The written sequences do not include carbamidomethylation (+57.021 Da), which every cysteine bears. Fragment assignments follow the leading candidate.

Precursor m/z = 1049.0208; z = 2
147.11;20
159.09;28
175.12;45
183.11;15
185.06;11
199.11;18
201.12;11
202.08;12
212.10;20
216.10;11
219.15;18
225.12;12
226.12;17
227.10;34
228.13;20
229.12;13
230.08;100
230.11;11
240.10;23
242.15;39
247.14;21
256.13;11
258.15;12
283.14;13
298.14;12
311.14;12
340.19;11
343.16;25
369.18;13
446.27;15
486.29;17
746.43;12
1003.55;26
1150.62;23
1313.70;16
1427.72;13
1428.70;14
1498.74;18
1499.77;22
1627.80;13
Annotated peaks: 175.12 -> y1, 202.08 -> a2, 212.10 -> internal ASA-H2O, 230.08 -> b2, 230.11 -> internal ASA, 258.15 -> internal GSL, 343.16 -> b3, 446.27 -> y4, 746.43 -> y7, 1003.55 -> y10, 1150.62 -> y11, 1313.70 -> y12, 1427.72 -> y13, 1498.74 -> y14
Best candidate: DNIQQANYFGSLTQASAIR (near certain, 99%)
Modified residues: none
Elemental formula: C90H141N27O31
Intensity explained: 44%
Order not shown by the fragments: D1-N2, G10-L12, T13-A15, S16-I18

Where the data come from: The digest was prepared with trypsin. Fragment ions were generated by HCD.